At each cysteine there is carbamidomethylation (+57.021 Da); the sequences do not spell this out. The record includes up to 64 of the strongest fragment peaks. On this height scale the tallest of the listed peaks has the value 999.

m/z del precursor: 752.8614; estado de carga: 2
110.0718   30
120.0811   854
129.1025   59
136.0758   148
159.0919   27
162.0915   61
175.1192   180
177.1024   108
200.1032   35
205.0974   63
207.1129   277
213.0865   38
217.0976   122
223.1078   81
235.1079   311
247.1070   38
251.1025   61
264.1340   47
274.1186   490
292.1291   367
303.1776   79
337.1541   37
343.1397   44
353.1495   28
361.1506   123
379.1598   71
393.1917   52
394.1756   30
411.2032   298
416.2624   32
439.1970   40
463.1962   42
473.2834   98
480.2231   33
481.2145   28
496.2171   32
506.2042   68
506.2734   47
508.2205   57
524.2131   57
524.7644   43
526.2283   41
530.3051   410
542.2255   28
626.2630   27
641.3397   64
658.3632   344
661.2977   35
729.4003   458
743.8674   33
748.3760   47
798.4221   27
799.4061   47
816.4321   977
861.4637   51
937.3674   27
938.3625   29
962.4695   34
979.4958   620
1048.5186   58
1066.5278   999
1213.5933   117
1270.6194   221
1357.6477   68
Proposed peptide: FSGFSYSAQGGLQR
Probability correct: 99%
Calculated mass: 1503.7106 Da | Bonds covered: 13 of 13 | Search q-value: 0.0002
Explained peaks:
110.0718   30 = unknown
120.0811   854 = imm. F
129.1025   59 = unknown
136.0758   148 = imm. Y
159.0919   27 = unknown
162.0915   61 = unknown
175.1192   180 = y1
177.1024   108 = int(GF-CO)
200.1032   35 = int(AQ)
205.0974   63 = int(GF)
207.1129   277 = a2
213.0865   38 = unknown
217.0976   122 = b2-H2O
223.1078   81 = int(SY-CO)
235.1079   311 = b2
247.1070   38 = unknown
251.1025   61 = int(SY)
264.1340   47 = a3
274.1186   490 = b3-H2O
292.1291   367 = b3
303.1776   79 = y2
337.1541   37 = unknown
343.1397   44 = unknown
353.1495   28 = unknown
361.1506   123 = unknown
379.1598   71 = int(SGFS)
393.1917   52 = unknown
394.1756   30 = unknown
411.2032   298 = a4
416.2624   32 = y3
439.1970   40 = b4
463.1962   42 = unknown
473.2834   98 = y4
480.2231   33 = unknown
481.2145   28 = unknown
496.2171   32 = unknown
506.2042   68 = unknown
506.2734   47 = unknown
508.2205   57 = b5-H2O
524.2131   57 = unknown
524.7644   43 = y10-H2O 2+
526.2283   41 = b5
530.3051   410 = y5
542.2255   28 = unknown
626.2630   27 = unknown
641.3397   64 = y6-NH3
658.3632   344 = y6
661.2977   35 = unknown
729.4003   458 = y7
743.8674   33 = unknown
748.3760   47 = unknown
798.4221   27 = y8-H2O
799.4061   47 = y8-NH3
816.4321   977 = y8
861.4637   51 = unknown
937.3674   27 = unknown
938.3625   29 = unknown
962.4695   34 = y9-NH3
979.4958   620 = y9
1048.5186   58 = y10-H2O
1066.5278   999 = y10
1213.5933   117 = y11
1270.6194   221 = y12
1357.6477   68 = y13
Likely co-fragmented peptide: YRDDGSENPDFVLNQPAYR/3 at m/z 752.68, with y4 506.2734, y6 748.3760, y7 861.4637, b8 937.3674

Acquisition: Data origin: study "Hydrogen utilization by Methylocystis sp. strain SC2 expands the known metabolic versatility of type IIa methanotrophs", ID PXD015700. Species of origin: Methylocystis hydrogenophila. Sample details: strain: SC2; material: cells. Digestion protease: trypsin. Instrument for these spectra: Q Exactive.